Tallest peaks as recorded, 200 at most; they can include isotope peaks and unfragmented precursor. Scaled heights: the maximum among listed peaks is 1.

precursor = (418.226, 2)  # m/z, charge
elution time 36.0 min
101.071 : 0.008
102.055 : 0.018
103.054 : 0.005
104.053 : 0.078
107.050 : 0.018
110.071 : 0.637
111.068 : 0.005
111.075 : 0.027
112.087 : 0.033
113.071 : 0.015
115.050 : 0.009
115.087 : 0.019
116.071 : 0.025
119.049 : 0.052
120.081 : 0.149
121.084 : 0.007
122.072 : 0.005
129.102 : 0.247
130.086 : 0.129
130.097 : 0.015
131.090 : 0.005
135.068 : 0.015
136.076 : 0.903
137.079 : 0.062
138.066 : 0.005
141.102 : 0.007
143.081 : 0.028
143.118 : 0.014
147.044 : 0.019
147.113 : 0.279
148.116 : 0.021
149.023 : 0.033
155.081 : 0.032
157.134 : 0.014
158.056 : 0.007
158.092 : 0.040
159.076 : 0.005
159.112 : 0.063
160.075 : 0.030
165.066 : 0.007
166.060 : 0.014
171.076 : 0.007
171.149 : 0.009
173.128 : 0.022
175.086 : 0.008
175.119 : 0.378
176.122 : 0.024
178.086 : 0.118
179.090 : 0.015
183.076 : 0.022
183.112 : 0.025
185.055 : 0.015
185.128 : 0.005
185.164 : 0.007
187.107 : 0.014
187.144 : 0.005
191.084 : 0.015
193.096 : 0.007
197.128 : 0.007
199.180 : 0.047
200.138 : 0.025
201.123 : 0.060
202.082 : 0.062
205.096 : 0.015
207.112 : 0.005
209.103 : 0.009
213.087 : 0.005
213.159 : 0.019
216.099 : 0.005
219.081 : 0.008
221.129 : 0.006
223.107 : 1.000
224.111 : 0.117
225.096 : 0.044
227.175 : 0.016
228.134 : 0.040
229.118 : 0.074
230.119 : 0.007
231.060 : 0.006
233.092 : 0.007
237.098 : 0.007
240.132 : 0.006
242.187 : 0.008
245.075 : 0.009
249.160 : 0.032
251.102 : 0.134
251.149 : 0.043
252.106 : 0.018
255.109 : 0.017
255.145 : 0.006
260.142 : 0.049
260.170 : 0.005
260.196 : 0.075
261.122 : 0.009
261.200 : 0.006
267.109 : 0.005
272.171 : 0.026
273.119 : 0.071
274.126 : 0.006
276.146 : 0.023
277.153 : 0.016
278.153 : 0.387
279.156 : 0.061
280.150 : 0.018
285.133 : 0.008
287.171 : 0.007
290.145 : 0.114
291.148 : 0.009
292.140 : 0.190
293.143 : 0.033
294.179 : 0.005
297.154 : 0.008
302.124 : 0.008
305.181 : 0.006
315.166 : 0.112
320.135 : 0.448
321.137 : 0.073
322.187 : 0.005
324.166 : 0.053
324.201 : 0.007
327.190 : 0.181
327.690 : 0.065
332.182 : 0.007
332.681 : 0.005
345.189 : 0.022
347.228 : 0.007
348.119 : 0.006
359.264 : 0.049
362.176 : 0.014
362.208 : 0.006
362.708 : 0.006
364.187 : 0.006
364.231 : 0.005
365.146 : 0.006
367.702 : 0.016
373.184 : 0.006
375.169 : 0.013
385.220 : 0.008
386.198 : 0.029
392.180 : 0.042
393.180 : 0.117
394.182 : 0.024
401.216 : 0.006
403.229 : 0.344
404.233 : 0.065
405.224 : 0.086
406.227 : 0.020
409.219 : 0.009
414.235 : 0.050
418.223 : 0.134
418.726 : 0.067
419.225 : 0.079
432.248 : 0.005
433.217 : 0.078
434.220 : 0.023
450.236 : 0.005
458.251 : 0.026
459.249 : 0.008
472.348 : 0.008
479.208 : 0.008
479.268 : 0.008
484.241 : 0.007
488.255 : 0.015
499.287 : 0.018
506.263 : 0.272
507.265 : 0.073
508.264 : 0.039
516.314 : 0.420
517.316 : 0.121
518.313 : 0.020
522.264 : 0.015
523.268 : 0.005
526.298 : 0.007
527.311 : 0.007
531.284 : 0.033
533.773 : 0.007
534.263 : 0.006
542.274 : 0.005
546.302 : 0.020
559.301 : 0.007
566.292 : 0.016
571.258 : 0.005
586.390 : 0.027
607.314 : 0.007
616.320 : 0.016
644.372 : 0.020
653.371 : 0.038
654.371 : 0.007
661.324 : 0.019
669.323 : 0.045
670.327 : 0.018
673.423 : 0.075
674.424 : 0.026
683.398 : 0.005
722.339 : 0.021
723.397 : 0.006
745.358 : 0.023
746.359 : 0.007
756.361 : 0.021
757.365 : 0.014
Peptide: [Gln->pyro-Glu]-QAHLLDR
ID confidence: 0.99
Modified residues: cyclisation to pyroglutamate on the N-terminus | Theoretical neutral mass: 834.4348 Da | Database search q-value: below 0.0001 | Protein: Smr domain-containing protein (Dmel\CG7139, Q9XZ11) | Position in protein: 126-132 | Order not fixed by the main ion series: none
Interpreted peaks:
175.12 y1
290.15 y2
403.23 y3
516.31 y4
653.37 y5
327.19 y5++
362.71 y6++
183.08 b2
320.14 b3
433.22 b4
546.30 b5
661.32 b6
158.09 y1-NH3
273.12 y2-NH3
385.22 y3-H2O
386.20 y3-NH3
499.29 y4-NH3
165.07 b2-H2O
302.12 b3-H2O
155.08 a2
292.14 a3
405.22 a4
409.22 parent-H2O++
418.22 parent++
322.19 int(AHL)
364.23 int(HLL)
101.07 Q immonium
110.07 H immonium
112.09 R-NH3 immonium
111.08 H immonium iso1
176.12 y1 iso1
291.15 y2 iso1
293.14 a3 iso1
321.14 b3 iso1
327.69 y5++ iso1
404.23 y3 iso1
406.23 a4 iso1
418.73 parent++ iso1
434.22 b4 iso1
517.32 y4 iso1
654.37 y5 iso1

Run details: Sample origin: Drosophila melanogaster. Proteins were digested with trypsin. Acquisition details: instrument Q Exactive, fragmentation HCD.